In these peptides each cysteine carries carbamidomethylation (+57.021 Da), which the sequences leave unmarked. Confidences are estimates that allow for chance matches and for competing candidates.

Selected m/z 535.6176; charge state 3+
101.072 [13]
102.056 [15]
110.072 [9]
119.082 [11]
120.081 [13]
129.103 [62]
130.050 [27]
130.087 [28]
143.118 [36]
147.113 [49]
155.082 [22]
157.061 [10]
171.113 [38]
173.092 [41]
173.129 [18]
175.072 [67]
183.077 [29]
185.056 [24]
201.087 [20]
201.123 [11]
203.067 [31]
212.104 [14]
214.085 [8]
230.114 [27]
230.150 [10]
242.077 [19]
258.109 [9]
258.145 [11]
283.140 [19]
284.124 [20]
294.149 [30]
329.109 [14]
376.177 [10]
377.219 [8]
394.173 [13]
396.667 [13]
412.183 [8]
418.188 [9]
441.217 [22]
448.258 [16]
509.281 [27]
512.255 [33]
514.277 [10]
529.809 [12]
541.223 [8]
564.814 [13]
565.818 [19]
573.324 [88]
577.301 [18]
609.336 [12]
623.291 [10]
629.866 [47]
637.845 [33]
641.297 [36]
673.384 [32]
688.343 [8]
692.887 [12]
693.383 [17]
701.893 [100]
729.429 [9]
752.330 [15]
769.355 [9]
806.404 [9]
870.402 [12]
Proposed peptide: DSGSISLQETRRQK (prob. 90%)
PTMs: none
Formula: C64H113N23O25
Intensity explained: 45%
Cleavages seen: 6 of 13
Protein: STE20-like serine/threonine-protein kinase (SLK, Q9H2G2)
Stretches of unproven order: D1-S2, L7-Q13
What each peak is:
y1 147.113
y8(2+) 529.809
y9(2+) 573.324
y10(2+) 629.866
y11(2+) 673.384
y12(2+) 701.893
b2 203.067
y1-H2O 129.103
y1-NH3 130.087
y2-NH3 258.145
y9-NH3(2+) 564.814
y12-H2O(2+) 692.887
y12-NH3(2+) 693.383
b2-H2O 185.056
b3-H2O 242.077
b4-H2O 329.109
a2 175.072
immonium Q 101.072
immonium E 102.056

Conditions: organism=Homo sapiens. Experimental condition: method: Q Exactive, LC-MS/MS. Proteolysis: trypsin. Fragmentation = HCD.